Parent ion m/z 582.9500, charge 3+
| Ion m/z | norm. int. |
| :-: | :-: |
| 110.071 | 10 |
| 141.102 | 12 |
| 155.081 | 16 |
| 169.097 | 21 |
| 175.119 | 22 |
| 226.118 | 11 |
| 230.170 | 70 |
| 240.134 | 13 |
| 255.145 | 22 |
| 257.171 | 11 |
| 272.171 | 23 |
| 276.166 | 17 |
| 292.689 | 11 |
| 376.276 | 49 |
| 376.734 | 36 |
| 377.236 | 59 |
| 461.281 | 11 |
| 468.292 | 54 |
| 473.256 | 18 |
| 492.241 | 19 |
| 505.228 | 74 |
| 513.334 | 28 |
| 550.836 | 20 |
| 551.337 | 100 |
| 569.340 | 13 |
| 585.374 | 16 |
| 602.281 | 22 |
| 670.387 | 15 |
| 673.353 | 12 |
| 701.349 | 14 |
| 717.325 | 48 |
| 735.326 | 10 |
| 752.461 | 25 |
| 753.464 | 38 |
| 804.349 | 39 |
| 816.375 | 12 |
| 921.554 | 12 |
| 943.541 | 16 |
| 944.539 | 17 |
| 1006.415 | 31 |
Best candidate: (tmt)-ENEDSSDATTPVPR [99%]
Theoretical neutral mass: 1745.8271 Da; Error: +0.6 ppm; Intensity explained: 35%; Bond coverage: 9 of 13; Precursor neutral mass: 1745.828 Da
Marked peaks:
230.170,whole tag
468.292,y4
717.325,b4
804.349,b5
1006.415,b7
272.171,y2
175.119,y1
255.145,y2-NH3
473.256,b2
276.166,y5-H2O++
670.387,y6
569.340,y5

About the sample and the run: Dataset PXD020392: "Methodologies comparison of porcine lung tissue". Biological source: Sus scrofa domesticus. Sample conditions: material: lung tissue; tmt mix: control and hydrogen sulfide inhalation lung samples; fraction: fraction 4. Proteolysis was carried out with trypsin. Instrument: Orbitrap Fusion Lumos; fragmentation: HCD.